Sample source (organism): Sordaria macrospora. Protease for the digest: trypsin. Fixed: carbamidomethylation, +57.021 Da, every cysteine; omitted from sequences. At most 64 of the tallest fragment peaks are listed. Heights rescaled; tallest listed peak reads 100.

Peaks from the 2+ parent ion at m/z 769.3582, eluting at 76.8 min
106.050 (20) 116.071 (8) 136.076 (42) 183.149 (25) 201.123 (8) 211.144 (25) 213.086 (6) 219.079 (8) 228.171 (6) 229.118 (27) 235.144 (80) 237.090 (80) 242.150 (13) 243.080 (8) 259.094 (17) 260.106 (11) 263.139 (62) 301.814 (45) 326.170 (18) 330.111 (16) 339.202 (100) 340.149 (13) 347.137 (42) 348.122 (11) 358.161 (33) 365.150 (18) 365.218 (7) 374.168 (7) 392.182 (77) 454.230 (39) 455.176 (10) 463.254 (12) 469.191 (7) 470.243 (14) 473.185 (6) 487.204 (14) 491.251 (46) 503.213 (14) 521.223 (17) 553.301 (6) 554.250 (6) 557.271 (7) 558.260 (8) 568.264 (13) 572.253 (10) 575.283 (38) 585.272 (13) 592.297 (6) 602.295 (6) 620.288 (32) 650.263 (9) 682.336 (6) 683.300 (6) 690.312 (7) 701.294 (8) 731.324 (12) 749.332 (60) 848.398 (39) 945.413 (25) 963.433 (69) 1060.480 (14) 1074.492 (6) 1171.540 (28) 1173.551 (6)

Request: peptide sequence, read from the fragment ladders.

Precursor record: m/z 769.3582 | charge 2+ | neutral mass 1536.702 Da.

y ladder as read from the C-terminus, with water plus a proton (19.018) as the base:
y1 106.050: +87.032 = S
y2 237.090: +131.040 = M
y3 365.150: +128.060 = Q
y5 575.283: +210.133 = a gap (could be L/I + P, in either order)
y6 690.312: +115.029 = D
From the final y ion to the full peptide (MH+): 847.40 = residues not identified by this step

The b ladder begins at 1.007 (a proton) and is read from the N-terminus:
b2 263.139: +262.132 = a gap (could be V + Y, in either order)
b3 392.182: +129.043 = E
b4 491.251: +99.069 = V
b5 620.288: +129.037 = E
b6 749.332: +129.044 = E
b7 848.398: +99.066 = V
b8 963.433: +115.035 = D
b9 1060.480: +97.047 = P
b10 1173.551: +113.071 = L/I
From the final b ion to the full peptide (MH+, water subtracted): 346.15 = residues not identified by this step

Together the steps give <gap 262.132>EVEEVDPLQMS, with each open stretch written as its mass. L is written for L/I.

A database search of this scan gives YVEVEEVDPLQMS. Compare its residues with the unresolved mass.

262.132: YV, 262.132 by calculation
Total: 1536.702 Da calculated, 1536.702 Da from the precursor.

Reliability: secure, 99%
Interpreted peaks:
y1 106.050
y2 237.090
y3 365.150
y5 575.283
y6 690.312
b2 263.139
b3 392.182
b4 491.251
b5 620.288
b6 749.332
b7 848.398
b8 963.433
b9 1060.480
b10 1173.551
y2-18 219.079
y3-18 347.137
y3-17 348.122
y5-18 557.271
y5-17 558.260
b3-18 374.168
b6-18 731.324
b8-18 945.413
a2 235.144
a4 463.254
a5 592.297
internal PL-28 183.149
internal VE-28 201.123
internal PL 211.144
internal DP 213.086
internal VE 229.118
internal LQ 242.150
internal EE 259.094
internal QM 260.106
internal DPL 326.170
internal PLQ 339.202
internal EVE-18 340.149
internal EVE 358.161
internal DPLQ 454.230
internal PLQM 470.243
internal EEVD 473.185
internal EVEE 487.204
imm(Y) 136.076